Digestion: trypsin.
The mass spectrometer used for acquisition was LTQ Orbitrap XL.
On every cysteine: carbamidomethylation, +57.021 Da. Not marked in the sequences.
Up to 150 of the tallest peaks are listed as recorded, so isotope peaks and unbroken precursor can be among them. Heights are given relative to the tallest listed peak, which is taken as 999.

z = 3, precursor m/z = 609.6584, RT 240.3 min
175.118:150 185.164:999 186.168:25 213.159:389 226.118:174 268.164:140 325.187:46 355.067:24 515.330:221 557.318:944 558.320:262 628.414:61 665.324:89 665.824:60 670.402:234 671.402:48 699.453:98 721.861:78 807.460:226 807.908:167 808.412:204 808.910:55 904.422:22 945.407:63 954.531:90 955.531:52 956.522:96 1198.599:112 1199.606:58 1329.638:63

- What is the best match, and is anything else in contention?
  LVATLMDEFHIPWVR (99%)

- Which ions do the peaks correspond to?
  175.118 y1; 185.164 a2; 186.168 a2 iso1; 213.159 b2; 557.318 y4; 558.320 y4 iso1; 665.324 y10++; 665.824 y10++ iso1; 670.402 y5; 671.402 y5 iso1; 721.861 y11++; 807.460 y6; 807.908 y13++; 808.412 y13++ iso1; 808.910 y13++ iso2; 954.531 y7; 955.531 y7 iso1; 1198.599 y9; 1199.606 y9 iso1; 1329.638 y10